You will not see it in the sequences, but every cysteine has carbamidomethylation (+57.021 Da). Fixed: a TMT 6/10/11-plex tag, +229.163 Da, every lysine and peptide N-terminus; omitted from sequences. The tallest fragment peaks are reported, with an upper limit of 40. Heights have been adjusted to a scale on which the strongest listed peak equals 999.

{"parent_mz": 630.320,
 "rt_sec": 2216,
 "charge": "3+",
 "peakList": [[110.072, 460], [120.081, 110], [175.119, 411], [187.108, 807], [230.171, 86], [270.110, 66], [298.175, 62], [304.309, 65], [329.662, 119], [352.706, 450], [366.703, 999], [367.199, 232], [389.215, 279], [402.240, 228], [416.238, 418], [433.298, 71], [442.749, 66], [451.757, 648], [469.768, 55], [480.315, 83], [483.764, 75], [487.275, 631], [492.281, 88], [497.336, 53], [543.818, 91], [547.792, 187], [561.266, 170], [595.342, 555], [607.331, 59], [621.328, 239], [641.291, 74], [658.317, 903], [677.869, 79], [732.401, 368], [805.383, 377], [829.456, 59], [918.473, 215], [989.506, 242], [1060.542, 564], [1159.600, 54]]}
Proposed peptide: ATLQEGHQFLCSTPA - 90%
Elemental formula: C79[13C]4H130N21[15N]O26S
Monoisotopic mass: 1887.9352 Da
Matched intensity: 19%
Measured neutral mass: 1887.938 Da
Stretches of unproven order: A1-G6, C11-T13, P14-A15
Ion assignments: Imm-H at 110.07 | Imm-F at 120.08 | y2 at 187.11 | whole tag at 230.17 | b7^2+ at 483.76 | b8^2+ at 547.79 | b9^2+ at 621.33 | b10^2+ at 677.87 | b6 at 829.46
Probable co-eluting peptide: HLDHVAALFPGDVDR/3 at m/z 631.01, with y1 at 175.12 | y3 at 389.22 | b2 at 480.32 | y5 at 561.27 | b3 at 595.34 | y6 at 658.32 | b4 at 732.40 | y7 at 805.38 | y8 at 918.47 | y9 at 989.51 | y10 at 1060.54

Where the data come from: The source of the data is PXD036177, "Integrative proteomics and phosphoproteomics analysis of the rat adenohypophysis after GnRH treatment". The sample originates from Rattus norvegicus. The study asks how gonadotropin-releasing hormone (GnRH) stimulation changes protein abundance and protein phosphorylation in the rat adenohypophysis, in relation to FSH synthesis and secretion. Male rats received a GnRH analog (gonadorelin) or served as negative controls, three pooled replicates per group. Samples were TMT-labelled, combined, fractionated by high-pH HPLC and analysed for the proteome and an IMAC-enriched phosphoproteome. Sample details: material: adenohypophysis; multiplexed conditions: negative control and GnRH (gonadorelin) treated. Protease used: trypsin. Measured on Q Exactive HF (HCD).